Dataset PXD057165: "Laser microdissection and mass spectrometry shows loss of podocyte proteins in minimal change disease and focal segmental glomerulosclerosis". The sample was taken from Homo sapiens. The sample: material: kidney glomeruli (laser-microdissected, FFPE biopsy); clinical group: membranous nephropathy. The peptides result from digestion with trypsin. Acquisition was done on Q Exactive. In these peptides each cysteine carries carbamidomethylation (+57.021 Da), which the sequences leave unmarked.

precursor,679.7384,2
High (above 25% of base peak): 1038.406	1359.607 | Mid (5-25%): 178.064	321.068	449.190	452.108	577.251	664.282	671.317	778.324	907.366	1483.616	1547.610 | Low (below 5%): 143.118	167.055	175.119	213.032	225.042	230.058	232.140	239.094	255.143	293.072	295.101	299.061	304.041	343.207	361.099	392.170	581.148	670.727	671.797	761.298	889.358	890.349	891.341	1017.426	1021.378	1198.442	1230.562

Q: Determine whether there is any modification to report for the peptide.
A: No reportable modification.

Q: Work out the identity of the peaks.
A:
m/z 175.119: y1 +R
m/z 232.140: y2 +G
m/z 392.170: y3 +C
m/z 449.190: y4 +G
m/z 577.251: y5 +Q
m/z 664.282: y6 +S
m/z 778.324: y7 +N
m/z 907.366: y8 +E
m/z 1038.406: y9 +M
m/z 1198.442: y10 +C
m/z 321.068: b2 +CC
m/z 452.108: b3 +M
m/z 581.148: b4 +E
m/z 761.298: y7-NH3
m/z 889.358: y8-H2O
m/z 1021.378: y9-NH3
m/z 293.072: a2
m/z 670.727: p-H2O(2+)

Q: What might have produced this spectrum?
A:
* CCMENSQGCGR, probability 99%

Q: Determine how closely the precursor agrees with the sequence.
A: Theory gives m/z 679.7389; the error is then -0.7 ppm.

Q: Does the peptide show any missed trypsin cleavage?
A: There are none.

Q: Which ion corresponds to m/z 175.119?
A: The ion y1 gives the peak at m/z 175.119; it corresponds to the last residue (R), charge 1+.